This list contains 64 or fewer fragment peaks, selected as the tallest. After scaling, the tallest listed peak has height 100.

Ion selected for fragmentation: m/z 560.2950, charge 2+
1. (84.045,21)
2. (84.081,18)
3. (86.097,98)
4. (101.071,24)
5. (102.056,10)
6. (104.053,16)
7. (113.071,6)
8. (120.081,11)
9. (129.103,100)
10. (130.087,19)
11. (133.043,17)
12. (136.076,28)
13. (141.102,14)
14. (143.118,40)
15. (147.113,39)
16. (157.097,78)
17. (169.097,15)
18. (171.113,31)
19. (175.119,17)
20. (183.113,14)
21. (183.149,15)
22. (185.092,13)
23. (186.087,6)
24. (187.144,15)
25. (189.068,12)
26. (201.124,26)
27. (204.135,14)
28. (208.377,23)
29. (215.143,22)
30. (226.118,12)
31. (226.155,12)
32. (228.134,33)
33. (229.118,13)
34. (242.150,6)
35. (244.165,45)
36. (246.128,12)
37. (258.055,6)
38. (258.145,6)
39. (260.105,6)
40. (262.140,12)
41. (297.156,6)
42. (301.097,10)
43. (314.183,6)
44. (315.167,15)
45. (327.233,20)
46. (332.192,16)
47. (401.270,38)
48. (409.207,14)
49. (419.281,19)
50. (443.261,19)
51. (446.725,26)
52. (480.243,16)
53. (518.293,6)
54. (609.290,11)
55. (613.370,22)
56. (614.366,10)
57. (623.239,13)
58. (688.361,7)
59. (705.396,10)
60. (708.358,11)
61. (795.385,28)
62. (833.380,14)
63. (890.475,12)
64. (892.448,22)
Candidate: GVAPSVEAFDK, 99%
Mods: none
Monoisotopic mass: 1118.5608 Da
Taxon: Felis catus
Stretches of unproven order: G1-V2
Annotation: 84.045 -> imm E-H2O, 84.081 -> imm K-NH3, 102.056 -> imm E, 120.081 -> imm F, 129.103 -> a2, 130.087 -> y1-NH3, 147.113 -> y1, 157.097 -> b2, 228.134 -> b3, 262.140 -> y2, 409.207 -> y3, 446.725 -> y8^2+, 480.243 -> y4, 609.290 -> y5, 708.358 -> y6, 795.385 -> y7, 892.448 -> y8

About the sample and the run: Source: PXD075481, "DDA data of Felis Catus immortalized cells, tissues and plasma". The sample analysed here came from Felis catus. Experimental condition: material: brain tissue; health: healthy. Digested with trypsin. Precursors were fragmented using HCD; instrument: Q Exactive HF.